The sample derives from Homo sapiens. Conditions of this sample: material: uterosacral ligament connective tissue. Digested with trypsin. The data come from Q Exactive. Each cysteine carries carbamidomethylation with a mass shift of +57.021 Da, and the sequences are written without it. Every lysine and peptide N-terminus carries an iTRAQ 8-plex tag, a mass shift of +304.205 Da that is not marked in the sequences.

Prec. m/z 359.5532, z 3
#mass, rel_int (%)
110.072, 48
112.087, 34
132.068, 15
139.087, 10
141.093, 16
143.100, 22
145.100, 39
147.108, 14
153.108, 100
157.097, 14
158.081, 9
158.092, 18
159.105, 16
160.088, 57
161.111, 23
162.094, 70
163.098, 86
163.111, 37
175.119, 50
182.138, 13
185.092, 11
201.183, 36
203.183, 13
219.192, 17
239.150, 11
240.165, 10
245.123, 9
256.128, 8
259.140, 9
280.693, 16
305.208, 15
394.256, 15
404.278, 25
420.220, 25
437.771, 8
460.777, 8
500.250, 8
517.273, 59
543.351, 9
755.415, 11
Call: VRPSASR
Reliability: probable, 95%
PTMs: only the fixed ones
Precursor error: -2.5 ppm
Share of listed intensity explained: 27%
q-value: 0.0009
From protein: Palladin (PALLD, Q8WX93)
Residues: 1341-1347
Taxon: Homo sapiens
Neutral mass: 1075.638 Da
Order not fixed by the main ion series: S4-S6
Labelled peaks: 112.087: Imm-R-NH3, 158.092: y1-NH3, 175.119: y1, 245.123: y2-NH3, 256.128: internal PSA, 259.140: y5 2+, 280.693: b2 2+, 404.278: b1, 420.220: y4, 500.250: y5-NH3, 517.273: y5, 543.351: b2-NH3